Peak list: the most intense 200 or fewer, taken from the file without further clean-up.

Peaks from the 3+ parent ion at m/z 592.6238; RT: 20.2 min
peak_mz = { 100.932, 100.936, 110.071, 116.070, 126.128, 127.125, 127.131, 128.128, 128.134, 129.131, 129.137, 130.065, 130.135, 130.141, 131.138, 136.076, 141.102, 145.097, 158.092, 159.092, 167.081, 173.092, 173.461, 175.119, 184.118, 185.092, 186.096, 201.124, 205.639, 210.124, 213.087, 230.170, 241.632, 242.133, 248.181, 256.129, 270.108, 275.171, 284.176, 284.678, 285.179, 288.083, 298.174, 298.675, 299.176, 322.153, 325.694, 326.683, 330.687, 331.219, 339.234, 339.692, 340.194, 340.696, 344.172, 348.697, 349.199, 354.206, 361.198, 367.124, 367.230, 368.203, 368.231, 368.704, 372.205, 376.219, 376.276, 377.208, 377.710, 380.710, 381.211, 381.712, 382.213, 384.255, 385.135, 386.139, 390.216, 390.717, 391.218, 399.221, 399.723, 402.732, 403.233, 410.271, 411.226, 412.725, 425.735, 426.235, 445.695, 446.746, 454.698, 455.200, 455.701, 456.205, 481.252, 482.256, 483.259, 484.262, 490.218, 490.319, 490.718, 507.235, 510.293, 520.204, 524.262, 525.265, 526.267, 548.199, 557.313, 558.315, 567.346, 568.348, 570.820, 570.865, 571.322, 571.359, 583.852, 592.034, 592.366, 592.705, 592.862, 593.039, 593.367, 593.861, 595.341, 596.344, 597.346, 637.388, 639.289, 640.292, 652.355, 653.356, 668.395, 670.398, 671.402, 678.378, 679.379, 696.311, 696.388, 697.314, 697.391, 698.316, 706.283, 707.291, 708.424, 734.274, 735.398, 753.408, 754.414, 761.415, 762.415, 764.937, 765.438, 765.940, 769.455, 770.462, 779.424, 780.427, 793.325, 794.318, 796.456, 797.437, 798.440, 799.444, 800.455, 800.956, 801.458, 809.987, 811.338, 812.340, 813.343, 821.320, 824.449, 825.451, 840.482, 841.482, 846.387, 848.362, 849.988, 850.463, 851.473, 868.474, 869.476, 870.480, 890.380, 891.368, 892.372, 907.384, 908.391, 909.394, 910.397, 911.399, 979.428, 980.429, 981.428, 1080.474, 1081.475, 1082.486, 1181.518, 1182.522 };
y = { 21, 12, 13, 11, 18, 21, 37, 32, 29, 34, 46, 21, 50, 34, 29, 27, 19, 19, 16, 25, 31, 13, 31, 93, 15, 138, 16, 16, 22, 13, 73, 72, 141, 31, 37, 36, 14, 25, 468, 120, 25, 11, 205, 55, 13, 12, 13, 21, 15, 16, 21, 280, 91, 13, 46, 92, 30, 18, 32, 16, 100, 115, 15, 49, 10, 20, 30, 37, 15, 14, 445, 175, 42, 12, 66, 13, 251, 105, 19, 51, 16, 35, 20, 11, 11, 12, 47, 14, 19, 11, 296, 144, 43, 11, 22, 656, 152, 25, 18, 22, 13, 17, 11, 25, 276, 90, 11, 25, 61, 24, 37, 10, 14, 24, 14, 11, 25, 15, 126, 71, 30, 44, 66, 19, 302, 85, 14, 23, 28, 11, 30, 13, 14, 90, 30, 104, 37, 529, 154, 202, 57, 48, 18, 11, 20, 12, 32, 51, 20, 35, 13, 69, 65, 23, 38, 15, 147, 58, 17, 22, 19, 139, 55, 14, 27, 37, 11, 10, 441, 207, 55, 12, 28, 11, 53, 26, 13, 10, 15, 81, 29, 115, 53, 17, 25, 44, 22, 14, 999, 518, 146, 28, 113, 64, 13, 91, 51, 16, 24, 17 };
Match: [+229.1629]-HDITTAPDGDYWR
Assignment confidence: firm
Lower-ranked matches: n/a
PTMs: a TMT 6/10/11-plex tag on the N-terminus
Precursor error: +1.0 ppm
Intensity explained: 73%
Source protein: Carboxypeptidase Z (CPZ, Q66K79)
Protein's organism: Homo sapiens
Precursor neutral mass: 1774.850 Da
Order not fixed by the main ion series: none
Fragment assignments: 175.119: y1 | 361.198: y2 | 524.262: y3 | 639.289: y4 | 696.311: y5 | 811.338: y6 | 908.391: y7 | 454.698: y7^2 | 979.428: y8 | 490.218: y8^2 | 1080.474: y9 | 1181.518: y10 | 367.230: b1 | 184.118: b1^2 | 482.256: b2 | 241.632: b2^2 | 595.341: b3 | 298.174: b3^2 | 696.388: b4 | 348.697: b4^2 | 797.437: b5 | 399.221: b5^2 | 868.474: b6 | 158.092: y1-17 | 344.172: y2-17 | 507.235: y3-17 | 793.325: y6-18 | 890.380: y7-18 | 891.368: y7-17 | 445.695: y7-18^2 | 678.378: b4-18 | 339.692: b4-18^2 | 779.424: b5-18 | 390.216: b5-18^2 | 850.463: b6-18 | 425.735: b6-18^2 | 339.234: a1 | 567.346: a3 | 668.395: a4 | 840.482: a6 | 145.097: internal TA-28 | 173.092: internal TA | 185.092: internal PD-28 | 213.087: internal PD | 270.108: internal PDG | 288.083: internal DGD | 385.135: internal PDGD | 548.199: internal PDGDY | 734.274: internal PDGDYW | 110.071: Imm-H | 136.076: Imm-Y | 159.092: Imm-W | 230.170: cleaved tag | 126.128: reporter ion | 127.125: reporter ion | 127.131: reporter ion | 128.128: reporter ion | 128.134: reporter ion | 129.131: reporter ion | 129.137: reporter ion | 130.135: reporter ion | 130.141: reporter ion | 131.138: reporter ion | 186.096: internal PD-28 isotope | 242.133: b2^2 isotope | 298.675: b3^2 isotope | 299.176: b3^2 2nd isotope | 340.194: b4-18^2 isotope | 340.696: b4-18^2 2nd isotope | 349.199: b4^2 isotope | 368.231: b1 isotope | 386.139: internal PDGD isotope | 390.717: b5-18^2 isotope | 391.218: b5-18^2 2nd isotope | 399.723: b5^2 isotope | 426.235: b6-18^2 isotope | 455.200: y7^2 isotope | 455.701: y7^2 2nd isotope | 456.205: y7^2 3rd isotope | 483.259: b2 isotope | 484.262: b2 2nd isotope | 490.718: y8^2 isotope | 525.265: y3 isotope | 526.267: y3 2nd isotope | 568.348: a3 isotope | 596.344: b3 isotope | 597.346: b3 2nd isotope | 640.292: y4 isotope | 679.379: b4-18 isotope | 697.314: y5 isotope | 697.391: b4 isotope | 698.316: y5 2nd isotope | 780.427: b5-18 isotope | 798.440: b5 isotope | 799.444: b5 2nd isotope | 812.340: y6 isotope | 813.343: y6 2nd isotope | 841.482: a6 isotope | 851.473: b6-18 isotope | 869.476: b6 isotope | 870.480: b6 2nd isotope | 892.372: y7-17 isotope | 909.394: y7 isotope | 910.397: y7 2nd isotope | 911.399: y7 3rd isotope | 980.429: y8 isotope | 981.428: y8 2nd isotope | 1081.475: y9 isotope | 1082.486: y9 2nd isotope | 1182.522: y10 isotope

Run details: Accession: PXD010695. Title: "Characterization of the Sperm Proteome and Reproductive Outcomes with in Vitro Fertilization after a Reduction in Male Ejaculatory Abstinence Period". The sample material stems from Homo sapiens. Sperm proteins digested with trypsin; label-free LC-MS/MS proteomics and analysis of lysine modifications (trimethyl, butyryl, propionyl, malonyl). Recorded for this sample: material: sperm from semen; clinical group: normal. Protein digestion was performed with trypsin. The spectra come from Orbitrap Fusion, and fragmentation was by HCD.